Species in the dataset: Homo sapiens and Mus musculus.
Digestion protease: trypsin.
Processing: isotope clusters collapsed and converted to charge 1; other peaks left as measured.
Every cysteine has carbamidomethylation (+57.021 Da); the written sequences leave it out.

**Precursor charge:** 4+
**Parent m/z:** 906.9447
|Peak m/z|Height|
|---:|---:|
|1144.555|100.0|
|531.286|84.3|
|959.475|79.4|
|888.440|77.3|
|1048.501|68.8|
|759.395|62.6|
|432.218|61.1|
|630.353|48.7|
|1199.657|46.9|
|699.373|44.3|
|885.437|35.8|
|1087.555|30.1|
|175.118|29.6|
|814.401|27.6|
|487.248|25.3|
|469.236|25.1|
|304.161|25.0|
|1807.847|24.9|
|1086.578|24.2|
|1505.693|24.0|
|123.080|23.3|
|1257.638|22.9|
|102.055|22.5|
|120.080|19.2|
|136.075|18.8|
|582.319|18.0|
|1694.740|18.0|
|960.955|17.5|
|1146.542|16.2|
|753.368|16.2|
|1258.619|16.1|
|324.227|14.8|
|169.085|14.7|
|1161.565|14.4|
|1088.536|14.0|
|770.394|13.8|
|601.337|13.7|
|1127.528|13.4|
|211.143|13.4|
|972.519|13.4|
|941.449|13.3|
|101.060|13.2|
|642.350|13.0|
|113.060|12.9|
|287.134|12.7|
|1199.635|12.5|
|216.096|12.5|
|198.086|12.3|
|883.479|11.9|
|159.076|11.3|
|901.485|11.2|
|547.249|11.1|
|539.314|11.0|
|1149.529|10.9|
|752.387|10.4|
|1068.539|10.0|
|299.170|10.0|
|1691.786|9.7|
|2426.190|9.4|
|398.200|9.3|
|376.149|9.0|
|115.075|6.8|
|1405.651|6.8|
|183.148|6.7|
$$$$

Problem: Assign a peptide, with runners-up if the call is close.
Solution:
1) ASGASILSTLANLEGEETFEVTM(ox)LGQAEEVVQER: secure

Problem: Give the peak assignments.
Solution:
1144.555 y10
531.286 y4
959.475 y8
888.440 y7
759.395 y6
432.218 y3
630.353 y5
1199.657 b13
175.118 y1
487.248 b6
469.236 b6-H2O
304.161 y2
1086.578 b12
1257.638 y11
102.055 immonium E
120.080 immonium F
582.319 b7-H2O
753.368 y13++
770.394 b9-H2O
1127.528 y10-NH3
287.134 b4
216.096 b3
198.086 b3-H2O
883.479 b10-H2O
159.076 b2
299.170 LAN internal

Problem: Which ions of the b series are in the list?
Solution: b2, b3, b4, b6, b12 and b13.